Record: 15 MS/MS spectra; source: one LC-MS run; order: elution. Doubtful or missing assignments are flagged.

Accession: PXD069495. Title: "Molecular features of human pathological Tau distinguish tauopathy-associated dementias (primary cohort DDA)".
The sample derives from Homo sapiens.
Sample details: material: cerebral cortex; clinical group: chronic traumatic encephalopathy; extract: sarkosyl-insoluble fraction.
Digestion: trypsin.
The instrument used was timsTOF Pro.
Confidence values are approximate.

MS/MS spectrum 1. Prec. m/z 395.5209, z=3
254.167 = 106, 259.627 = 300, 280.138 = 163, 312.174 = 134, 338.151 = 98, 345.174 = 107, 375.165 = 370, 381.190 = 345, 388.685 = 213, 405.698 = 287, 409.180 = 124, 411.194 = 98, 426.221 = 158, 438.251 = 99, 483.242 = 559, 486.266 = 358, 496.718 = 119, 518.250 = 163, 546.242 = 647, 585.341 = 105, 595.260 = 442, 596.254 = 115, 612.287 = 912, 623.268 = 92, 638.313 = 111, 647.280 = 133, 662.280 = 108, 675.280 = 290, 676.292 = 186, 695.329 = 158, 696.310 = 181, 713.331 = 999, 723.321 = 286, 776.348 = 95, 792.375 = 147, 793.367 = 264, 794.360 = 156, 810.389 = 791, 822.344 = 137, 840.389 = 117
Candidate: PNYPTEGNHR
Confidence in the match: 0.99
Alternative assignments: none
Matched peaks: {"y2 +HR": 312.174, "y3 +N": 426.221, "y4 +G": 483.242, "y5 +E": 612.287, "y6 +T": 713.331, "y7 +P": 810.389, "y7^2": 405.698, "b3 +PNY": 375.165, "y5-17": 595.260, "y6-18": 695.329, "y6-17": 696.310, "y7-18": 792.375, "y7-17": 793.367, "b9-18^2": 496.718}

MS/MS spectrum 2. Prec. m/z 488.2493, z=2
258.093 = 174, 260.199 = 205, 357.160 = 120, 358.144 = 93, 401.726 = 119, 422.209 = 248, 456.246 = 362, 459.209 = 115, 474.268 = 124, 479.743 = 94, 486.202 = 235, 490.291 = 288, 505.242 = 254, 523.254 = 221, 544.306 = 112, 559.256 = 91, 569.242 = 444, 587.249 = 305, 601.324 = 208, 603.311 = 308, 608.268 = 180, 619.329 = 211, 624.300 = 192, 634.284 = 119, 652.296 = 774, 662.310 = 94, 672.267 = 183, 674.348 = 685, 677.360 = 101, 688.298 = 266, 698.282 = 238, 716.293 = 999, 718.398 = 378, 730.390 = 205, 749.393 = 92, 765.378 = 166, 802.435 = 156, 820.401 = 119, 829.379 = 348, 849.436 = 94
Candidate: no reliable match

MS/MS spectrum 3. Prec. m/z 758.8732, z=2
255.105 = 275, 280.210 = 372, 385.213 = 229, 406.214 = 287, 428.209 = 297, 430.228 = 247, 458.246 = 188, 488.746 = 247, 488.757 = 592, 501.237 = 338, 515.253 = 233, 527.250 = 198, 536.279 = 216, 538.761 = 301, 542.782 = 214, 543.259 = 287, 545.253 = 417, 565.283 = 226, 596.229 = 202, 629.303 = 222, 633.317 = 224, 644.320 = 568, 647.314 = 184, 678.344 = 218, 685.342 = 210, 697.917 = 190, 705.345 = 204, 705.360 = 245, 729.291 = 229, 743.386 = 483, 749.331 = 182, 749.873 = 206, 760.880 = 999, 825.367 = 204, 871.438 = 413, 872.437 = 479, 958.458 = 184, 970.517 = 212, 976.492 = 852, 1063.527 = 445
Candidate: ESTQTVQSLHGSSR
Confidence in the match: 0.80
Alternative assignments: none
Matched peaks: {"y5": 543.259, "y7 +SL": 743.386, "y8 +Q": 871.438, "y9 +V": 970.517, "y10^2 +T": 536.279, "y13-18^2": 685.342, "prec-18^2": 749.873}

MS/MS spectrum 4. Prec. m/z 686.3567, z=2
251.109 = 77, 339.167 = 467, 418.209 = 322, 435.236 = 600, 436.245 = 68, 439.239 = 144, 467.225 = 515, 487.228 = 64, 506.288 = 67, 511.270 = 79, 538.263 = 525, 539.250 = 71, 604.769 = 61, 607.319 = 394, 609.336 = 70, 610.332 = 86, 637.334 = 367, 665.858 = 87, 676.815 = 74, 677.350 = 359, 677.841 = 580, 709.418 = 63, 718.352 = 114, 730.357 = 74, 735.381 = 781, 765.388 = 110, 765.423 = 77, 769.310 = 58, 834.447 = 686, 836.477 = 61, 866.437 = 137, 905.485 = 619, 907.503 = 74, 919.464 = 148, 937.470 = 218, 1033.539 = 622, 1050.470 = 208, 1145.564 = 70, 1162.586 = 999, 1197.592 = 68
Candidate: none found

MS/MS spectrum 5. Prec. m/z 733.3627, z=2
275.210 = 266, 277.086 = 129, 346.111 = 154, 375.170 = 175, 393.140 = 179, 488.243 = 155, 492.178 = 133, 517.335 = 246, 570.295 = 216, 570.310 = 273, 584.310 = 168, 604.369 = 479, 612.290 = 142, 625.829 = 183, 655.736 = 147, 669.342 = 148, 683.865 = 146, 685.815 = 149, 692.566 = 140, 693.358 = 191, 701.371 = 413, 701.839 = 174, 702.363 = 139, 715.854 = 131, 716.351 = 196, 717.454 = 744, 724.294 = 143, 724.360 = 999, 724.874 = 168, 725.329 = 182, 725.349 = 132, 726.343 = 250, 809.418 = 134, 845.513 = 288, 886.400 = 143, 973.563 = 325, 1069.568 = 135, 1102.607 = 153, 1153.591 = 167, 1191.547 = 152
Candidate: ESM(ox)EQQLSELKK
Confidence in the match: 0.99
Alternative assignments: none
Matched peaks: {"y2 +KK": 275.210, "y4 +EL": 517.335, "y5 +S": 604.369, "y6 +L": 717.454, "y7 +Q": 845.513, "y8 +Q": 973.563, "y9 +E": 1102.607, "b3-18": 346.111, "prec-64^2": 701.371, "prec-18^2": 724.360, "int M(ox)E": 277.086, "int SM(ox)EQ": 492.178}

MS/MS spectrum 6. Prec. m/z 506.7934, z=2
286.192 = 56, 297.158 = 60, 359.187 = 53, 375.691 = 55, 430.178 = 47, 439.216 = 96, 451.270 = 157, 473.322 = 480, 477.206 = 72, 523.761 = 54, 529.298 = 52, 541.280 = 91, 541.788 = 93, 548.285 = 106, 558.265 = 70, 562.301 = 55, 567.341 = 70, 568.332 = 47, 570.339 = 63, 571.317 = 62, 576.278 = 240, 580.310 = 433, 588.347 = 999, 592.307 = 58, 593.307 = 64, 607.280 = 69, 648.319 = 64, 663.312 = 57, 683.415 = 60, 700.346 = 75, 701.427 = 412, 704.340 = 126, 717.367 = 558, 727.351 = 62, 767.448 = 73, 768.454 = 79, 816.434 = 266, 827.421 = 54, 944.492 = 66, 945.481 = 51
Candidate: E(-h2o)SLIDGIKR
Confidence in the match: 0.30
Alternative assignments: none
Matched peaks: {"y4": 473.322, "y5 +D": 588.347, "y6 +I": 701.427, "y8^2 +SL": 451.270, "y2-17": 286.192, "y5-18": 570.339, "y5-17": 571.317, "y6-18": 683.415}

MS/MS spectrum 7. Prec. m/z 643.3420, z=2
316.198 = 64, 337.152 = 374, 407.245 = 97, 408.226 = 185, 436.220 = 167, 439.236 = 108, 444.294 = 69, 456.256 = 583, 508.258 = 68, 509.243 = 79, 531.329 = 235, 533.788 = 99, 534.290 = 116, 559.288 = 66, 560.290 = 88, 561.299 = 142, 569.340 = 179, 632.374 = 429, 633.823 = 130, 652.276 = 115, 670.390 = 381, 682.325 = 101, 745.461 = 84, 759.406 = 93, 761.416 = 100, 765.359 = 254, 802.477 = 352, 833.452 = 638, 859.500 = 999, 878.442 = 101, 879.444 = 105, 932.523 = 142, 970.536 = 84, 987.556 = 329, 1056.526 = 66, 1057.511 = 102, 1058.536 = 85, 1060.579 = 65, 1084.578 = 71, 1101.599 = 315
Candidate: LGVHILDTC(pam)SR via the M+1 peak
Confidence in the match: 0.70
Alternative assignments: none
Matched peaks: {"y5": 652.276, "y6 +L": 765.359, "y7 +I": 878.442, "y8^2 +H": 508.258, "b4": 407.245, "y7 isotope": 879.444}

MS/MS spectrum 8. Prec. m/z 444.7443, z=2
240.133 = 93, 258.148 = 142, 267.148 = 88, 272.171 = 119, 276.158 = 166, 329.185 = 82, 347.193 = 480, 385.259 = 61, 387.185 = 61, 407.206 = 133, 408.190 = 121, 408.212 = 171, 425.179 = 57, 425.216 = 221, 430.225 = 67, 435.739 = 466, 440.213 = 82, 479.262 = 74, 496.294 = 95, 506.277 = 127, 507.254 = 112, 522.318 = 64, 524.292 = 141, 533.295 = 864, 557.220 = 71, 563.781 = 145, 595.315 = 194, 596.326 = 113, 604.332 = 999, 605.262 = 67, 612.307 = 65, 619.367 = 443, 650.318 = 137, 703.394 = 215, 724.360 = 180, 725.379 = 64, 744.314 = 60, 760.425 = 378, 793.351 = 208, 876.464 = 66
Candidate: QGVASVAEK
Confidence in the match: 0.99
Alternative assignments: none
Matched peaks: {"y2 +EK": 276.158, "y3 +A": 347.193, "y5 +SV": 533.295, "y5^2": 267.148, "y6 +A": 604.332, "y7 +V": 703.394, "y8 +G": 760.425, "y2-18": 258.148, "y3-18": 329.185, "b5-18": 425.216, "b6-18": 524.292, "b7-18": 595.315, "b8-18": 724.360, "prec-18^2": 435.739}

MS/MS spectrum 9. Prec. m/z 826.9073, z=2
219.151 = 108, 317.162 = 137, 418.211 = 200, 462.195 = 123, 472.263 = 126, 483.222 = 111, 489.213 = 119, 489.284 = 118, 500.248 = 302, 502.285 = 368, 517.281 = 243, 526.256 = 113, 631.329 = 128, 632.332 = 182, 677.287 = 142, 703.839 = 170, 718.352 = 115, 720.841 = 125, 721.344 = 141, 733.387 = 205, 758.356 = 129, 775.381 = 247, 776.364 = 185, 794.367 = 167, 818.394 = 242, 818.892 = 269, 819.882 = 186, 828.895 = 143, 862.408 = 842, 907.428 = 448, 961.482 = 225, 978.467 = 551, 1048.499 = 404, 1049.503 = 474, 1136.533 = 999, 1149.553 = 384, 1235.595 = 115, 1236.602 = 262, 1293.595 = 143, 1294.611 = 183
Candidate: FVGNVSAAC(pam)TSQELR
Confidence in the match: 0.99
Alternative assignments: none
Matched peaks: {"y5": 632.332, "y6 +T": 733.387, "y7 +C(pam)": 907.428, "y8 +A": 978.467, "y9 +A": 1049.503, "y10 +S": 1136.533, "y11 +V": 1235.595, "y13^2 +GN": 703.839, "b4": 418.211, "b5 +V": 517.281, "b5-17": 500.248, "a2": 219.151, "a5": 489.284, "prec-17^2": 818.394, "prec-17^2 isotope": 818.892}

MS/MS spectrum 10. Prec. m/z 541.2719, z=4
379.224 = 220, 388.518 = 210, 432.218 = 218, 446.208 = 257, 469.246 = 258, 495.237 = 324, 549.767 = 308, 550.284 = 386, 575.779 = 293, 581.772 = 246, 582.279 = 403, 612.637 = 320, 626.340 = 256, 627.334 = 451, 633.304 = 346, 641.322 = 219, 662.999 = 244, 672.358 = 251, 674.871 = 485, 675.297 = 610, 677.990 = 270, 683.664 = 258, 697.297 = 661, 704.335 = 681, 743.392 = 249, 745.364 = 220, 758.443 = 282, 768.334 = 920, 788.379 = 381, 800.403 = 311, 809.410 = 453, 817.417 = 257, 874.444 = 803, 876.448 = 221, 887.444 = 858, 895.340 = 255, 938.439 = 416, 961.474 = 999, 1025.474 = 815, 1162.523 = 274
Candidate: ISGASEKDIVHSGLAYT(-h2o)M(ox)ER
Confidence in the match: 0.60
Alternative assignments: ISGASEKDIVHSGLAYTM(ox)E(-h2o)R [0.30]
Matched peaks (top candidate): {"y5": 697.297, "y6 +A": 768.334, "y8 +GL": 938.439, "y9 +S": 1025.474, "y10 +H": 1162.523, "y10^2": 581.772, "y13^2 +DIV": 745.364, "y14^2 +K": 809.410, "y19^3": 683.664, "b8": 788.379, "b13^2": 641.322, "y5-64": 633.304, "y6-64": 704.335, "y7-64": 817.417, "y8-64": 874.444, "y9-64": 961.474, "y10-64^2": 549.767, "y14-18^2": 800.403}

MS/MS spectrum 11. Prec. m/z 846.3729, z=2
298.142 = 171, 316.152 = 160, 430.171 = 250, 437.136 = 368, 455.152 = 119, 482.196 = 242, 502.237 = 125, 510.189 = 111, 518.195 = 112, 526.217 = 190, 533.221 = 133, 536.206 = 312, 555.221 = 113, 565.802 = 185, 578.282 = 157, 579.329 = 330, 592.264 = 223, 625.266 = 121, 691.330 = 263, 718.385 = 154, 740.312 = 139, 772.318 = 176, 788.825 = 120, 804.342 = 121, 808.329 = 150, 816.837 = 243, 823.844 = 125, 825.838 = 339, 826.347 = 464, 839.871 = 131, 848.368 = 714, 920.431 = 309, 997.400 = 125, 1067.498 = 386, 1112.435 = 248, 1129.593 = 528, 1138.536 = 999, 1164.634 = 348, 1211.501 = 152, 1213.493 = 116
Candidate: TC(triox)TTVAFTQVNSEDK
Confidence in the match: 0.35
Alternative assignments: none
Matched peaks: {"y5": 592.264, "y6 +V": 691.330, "y8 +TQ": 920.431, "y9 +F": 1067.498, "y10 +A": 1138.536, "b7": 772.318, "b4-18": 437.136, "b5-18": 536.206}

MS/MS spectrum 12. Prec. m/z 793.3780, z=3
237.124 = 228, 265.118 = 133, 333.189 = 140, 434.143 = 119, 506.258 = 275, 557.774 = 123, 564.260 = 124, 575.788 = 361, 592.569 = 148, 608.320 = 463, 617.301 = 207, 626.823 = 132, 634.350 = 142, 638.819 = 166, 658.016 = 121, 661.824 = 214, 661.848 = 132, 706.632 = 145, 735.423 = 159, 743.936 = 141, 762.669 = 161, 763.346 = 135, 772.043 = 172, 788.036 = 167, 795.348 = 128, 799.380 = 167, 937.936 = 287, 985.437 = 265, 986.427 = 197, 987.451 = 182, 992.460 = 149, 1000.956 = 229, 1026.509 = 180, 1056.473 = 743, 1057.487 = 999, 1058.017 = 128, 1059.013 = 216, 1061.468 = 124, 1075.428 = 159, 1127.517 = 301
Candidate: TYLQKPSQGM(ox)TAADDFFQGTR
Confidence in the match: 0.95
Alternative assignments: TYLQKP(ox)SQGMTAADDFFQGTR [0.05]
Matched peaks (top candidate): {"y3 +GTR": 333.189, "y5 +FQ": 608.320, "y8 +DDF": 985.437, "y9 +A": 1056.473, "y10 +A": 1127.517, "y10^2": 564.260, "y18^2": 1000.956, "y19^2 +L": 1057.487, "b2 +TY": 265.118, "b4 +LQ": 506.258, "b5 +K": 634.350, "b10^2": 575.788, "b12^2 +TA": 661.824, "y18-17^2": 992.460, "b11-18^2": 617.301, "a2": 237.124, "prec-64^3": 772.043}

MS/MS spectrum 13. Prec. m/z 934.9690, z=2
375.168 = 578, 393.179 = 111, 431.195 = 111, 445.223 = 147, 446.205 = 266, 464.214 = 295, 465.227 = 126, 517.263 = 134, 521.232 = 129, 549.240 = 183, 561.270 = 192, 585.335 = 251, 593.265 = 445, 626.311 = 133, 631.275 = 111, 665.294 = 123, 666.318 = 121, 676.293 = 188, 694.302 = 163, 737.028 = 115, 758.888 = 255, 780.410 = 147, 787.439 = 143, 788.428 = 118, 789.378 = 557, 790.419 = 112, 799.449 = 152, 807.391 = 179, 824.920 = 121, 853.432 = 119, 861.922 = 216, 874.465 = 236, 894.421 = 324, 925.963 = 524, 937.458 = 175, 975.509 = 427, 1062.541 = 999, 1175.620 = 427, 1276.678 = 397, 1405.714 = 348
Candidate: YGATAETLSTSTTTHVTK
Confidence in the match: 0.99
Alternative assignments: none
Matched peaks: {"y5": 585.335, "y7 +TT": 787.439, "y8 +S": 874.465, "y9 +T": 975.509, "y10 +S": 1062.541, "y11 +L": 1175.620, "y12 +T": 1276.678, "y13 +E": 1405.714, "y16^2 +ATA": 824.920, "y17^2 +G": 853.432, "b4": 393.179, "b5 +A": 464.214, "b6 +E": 593.265, "b7 +T": 694.302, "b8 +L": 807.391, "b9 +S": 894.421, "b17^2": 861.922, "y15-18^2": 780.410, "b4-18": 375.168, "b5-18": 446.205, "b7-18": 676.293, "b8-18": 789.378, "prec-18^2": 925.963}

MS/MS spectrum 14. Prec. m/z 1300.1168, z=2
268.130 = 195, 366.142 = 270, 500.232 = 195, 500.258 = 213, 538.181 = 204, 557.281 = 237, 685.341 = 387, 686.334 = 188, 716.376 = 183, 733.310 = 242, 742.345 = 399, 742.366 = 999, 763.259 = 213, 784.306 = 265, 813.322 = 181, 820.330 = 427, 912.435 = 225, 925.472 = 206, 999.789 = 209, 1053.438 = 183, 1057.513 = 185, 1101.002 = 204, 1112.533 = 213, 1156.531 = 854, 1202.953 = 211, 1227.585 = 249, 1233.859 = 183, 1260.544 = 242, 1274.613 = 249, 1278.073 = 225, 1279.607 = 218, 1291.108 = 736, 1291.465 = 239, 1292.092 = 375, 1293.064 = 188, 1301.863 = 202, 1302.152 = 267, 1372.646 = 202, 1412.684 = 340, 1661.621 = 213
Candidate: DSVDSAGTSPTAVLAAGEEVGAGGGPGGGR
Confidence in the match: 0.85
Alternative assignments: none
Matched peaks: {"y6": 500.258, "y7 +G": 557.281, "y9 +AG": 685.341, "y10 +G": 742.366, "y14": 1156.531, "y15 +A": 1227.585, "b8": 733.310, "b9 +S": 820.330, "b15": 1372.646, "y22-17^2": 925.472, "prec-18^2": 1291.108}

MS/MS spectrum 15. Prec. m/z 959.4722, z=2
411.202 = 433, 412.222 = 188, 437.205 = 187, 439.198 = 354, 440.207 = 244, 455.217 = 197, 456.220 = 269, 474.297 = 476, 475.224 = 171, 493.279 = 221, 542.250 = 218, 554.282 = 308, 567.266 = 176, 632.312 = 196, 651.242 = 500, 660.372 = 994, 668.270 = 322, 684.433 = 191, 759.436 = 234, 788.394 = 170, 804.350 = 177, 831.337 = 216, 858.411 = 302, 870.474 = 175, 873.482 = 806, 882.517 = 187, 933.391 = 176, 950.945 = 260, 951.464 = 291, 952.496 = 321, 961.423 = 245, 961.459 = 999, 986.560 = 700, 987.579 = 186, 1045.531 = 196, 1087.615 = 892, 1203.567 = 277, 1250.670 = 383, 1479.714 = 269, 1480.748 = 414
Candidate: FAGYNDYTINVWDVLK
Confidence in the match: 0.99
Alternative assignments: none
Matched peaks: {"y4": 474.297, "y5 +W": 660.372, "y6 +V": 759.436, "y7 +N": 873.482, "y8 +I": 986.560, "y9 +T": 1087.615, "y10 +Y": 1250.670, "b4": 439.198, "b6 +ND": 668.270, "b7 +Y": 831.337, "b6-17": 651.242, "a4": 411.202, "prec-17^2": 950.945}